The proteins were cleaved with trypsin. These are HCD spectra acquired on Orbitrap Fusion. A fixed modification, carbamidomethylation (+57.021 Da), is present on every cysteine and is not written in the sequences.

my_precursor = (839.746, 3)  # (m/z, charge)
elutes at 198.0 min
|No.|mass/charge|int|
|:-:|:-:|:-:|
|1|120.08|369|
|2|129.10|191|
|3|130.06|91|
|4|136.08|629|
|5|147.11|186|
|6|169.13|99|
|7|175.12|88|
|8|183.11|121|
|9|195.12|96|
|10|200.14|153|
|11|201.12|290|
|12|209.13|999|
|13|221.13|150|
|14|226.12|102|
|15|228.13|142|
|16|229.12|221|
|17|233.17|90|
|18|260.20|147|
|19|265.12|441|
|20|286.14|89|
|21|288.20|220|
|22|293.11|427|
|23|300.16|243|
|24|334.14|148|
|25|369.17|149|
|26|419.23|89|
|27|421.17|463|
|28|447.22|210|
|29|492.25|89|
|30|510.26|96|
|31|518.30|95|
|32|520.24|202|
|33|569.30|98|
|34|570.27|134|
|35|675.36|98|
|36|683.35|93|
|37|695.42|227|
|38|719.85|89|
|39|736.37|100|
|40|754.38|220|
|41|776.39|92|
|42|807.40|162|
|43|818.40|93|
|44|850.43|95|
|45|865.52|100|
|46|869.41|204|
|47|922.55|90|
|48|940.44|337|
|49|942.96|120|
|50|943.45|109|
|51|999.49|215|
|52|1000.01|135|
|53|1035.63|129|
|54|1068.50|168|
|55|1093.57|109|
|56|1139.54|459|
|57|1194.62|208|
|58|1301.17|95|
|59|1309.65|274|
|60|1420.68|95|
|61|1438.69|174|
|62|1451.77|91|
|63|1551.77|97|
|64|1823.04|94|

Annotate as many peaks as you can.
147.11 y1 +K, 260.20 y2 +L, 569.30 y5 +GHD, 683.35 y6 +N, 754.38 y7 +A, 869.41 y8 +D, 940.44 y9 +A, 1068.50 y10 +Q, 1139.54 y11 +A, 570.27 y11(2+), 1309.65 y13 +GI, 1438.69 y14 +E, 719.85 y14(2+), 1551.77 y15 +I, 776.39 y15(2+), 942.96 y18(2+) +DAF, 999.49 y19(2+) +I, 293.11 b2 +YE, 421.17 b3 +Q, 520.24 b4 +V, 129.10 y1-H2O, 736.37 y7-H2O, 1420.68 y14-H2O, 265.12 a2, 492.25 a4, 200.14 int QV-CO, 201.12 int ID-CO, 228.13 int QV, 229.12 int ID, 300.16 int IDA, 334.14 int DAF, 447.22 int IDAF, 120.08 F immonium, 136.08 Y immonium

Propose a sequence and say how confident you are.
YEQVIDAFIEGIAQADANGHDLK (confident, 99%)